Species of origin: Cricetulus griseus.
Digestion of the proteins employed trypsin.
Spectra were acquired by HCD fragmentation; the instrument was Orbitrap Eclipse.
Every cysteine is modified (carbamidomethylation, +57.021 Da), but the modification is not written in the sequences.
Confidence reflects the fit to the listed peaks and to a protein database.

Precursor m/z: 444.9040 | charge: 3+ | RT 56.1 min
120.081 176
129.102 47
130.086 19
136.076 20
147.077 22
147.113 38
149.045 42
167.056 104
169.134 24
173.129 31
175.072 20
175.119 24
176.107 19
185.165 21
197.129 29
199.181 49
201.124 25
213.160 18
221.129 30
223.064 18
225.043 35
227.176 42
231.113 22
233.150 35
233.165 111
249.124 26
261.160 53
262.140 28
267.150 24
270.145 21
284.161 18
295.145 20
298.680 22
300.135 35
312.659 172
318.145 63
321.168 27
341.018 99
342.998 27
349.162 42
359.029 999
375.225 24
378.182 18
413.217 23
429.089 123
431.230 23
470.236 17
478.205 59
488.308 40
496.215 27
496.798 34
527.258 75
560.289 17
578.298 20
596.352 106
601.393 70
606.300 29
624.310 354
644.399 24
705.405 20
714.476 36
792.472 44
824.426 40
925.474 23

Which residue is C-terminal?
Lysine, K.

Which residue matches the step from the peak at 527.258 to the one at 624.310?
Gap: 97.052 | Match: proline (P) | Residue mass: 97.053

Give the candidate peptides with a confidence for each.
LFFTSIPGGHEK (99%)

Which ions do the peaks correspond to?
624.310 y6+, 120.081 F immonium, 312.659 y6++, 233.165 a2+, 527.258 y5+, 478.205 internal PGGHE, 261.160 b2+, 129.102 y1-H2O+, 349.162 internal PGGH, 824.426 y8+, 147.113 y1+, 606.300 y6-H2O+, 925.474 y9+, 413.217 y3+, 578.298 b5-H2O+, 130.086 y1-NH3+, 470.236 y4+

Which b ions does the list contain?
b2.